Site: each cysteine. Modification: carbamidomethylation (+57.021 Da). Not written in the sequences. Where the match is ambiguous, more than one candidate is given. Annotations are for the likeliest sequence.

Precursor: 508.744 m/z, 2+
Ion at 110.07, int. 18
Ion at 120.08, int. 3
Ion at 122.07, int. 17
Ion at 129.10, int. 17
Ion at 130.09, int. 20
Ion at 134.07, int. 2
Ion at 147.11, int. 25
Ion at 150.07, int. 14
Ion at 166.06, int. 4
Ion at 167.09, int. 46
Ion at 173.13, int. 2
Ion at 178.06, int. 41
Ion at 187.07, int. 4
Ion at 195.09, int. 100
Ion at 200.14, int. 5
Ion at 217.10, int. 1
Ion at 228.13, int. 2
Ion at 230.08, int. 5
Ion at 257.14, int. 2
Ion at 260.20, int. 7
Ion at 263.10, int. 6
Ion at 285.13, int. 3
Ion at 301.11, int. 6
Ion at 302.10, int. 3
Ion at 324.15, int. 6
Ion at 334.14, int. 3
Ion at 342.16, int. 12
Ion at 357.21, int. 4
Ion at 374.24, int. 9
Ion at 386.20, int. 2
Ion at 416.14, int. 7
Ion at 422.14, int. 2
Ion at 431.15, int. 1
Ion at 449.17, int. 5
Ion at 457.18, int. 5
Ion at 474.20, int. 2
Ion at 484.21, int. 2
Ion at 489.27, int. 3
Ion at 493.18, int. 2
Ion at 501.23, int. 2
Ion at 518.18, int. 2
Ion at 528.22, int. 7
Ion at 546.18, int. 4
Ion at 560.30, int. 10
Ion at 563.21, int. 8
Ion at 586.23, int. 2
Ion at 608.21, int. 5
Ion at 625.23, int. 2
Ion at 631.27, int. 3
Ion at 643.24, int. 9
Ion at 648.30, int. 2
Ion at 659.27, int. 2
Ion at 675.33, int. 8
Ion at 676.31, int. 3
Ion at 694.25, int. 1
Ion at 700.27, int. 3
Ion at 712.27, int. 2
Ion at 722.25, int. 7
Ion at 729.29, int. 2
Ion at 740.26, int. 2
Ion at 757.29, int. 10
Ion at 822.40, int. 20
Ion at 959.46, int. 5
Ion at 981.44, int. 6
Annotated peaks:
mz,ion
110.07,immonium H
120.08,immonium F
129.10,y1-H2O
130.09,y1-NH3
147.11,y1
167.09,a2
187.07,int(DA)
195.09,b2
200.14,int(NI-CO)
228.13,int(NI)
230.08,int(DN)
257.14,int(HF-CO)
260.20,y2
263.10,int(FD)
285.13,int(HF)
301.11,int(ADN)
324.15,b3-H2O
334.14,int(FDA)
342.16,b3
357.21,y3-NH3
374.24,y3
416.14,int(DADN)
449.17,int(FDAD)
457.18,b4
489.27,y4
528.22,b5
560.30,y5
625.23,b6-H2O
643.24,b6
675.33,y6
729.29,a7
740.26,b7-NH3
757.29,b7
822.40,y7
959.46,y8
Proposed peptides:
* GHFDADNIK, 99%
Calculated monoisotopic mass: 1015.4723 Da; Bonds covered: 8 of 8; Neutral mass: 1015.473 Da; Residues whose order the peaks leave open: none

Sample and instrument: The study covers Spodoptera frugiperda and Trichoplusia ni. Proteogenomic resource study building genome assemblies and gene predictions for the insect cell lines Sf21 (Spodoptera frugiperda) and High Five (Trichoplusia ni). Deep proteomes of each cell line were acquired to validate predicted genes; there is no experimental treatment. Recorded for this sample: strain: Sf21; material: cells; extract: tryptic peptides, high pH reversed-phase prefractionated; method: MaxQuant Andromeda peak list, HCD FTMS. Proteins were cut into peptides with trypsin. Multiply charged fragments may be listed at their singly charged m/z, since the data were charge-deconvoluted.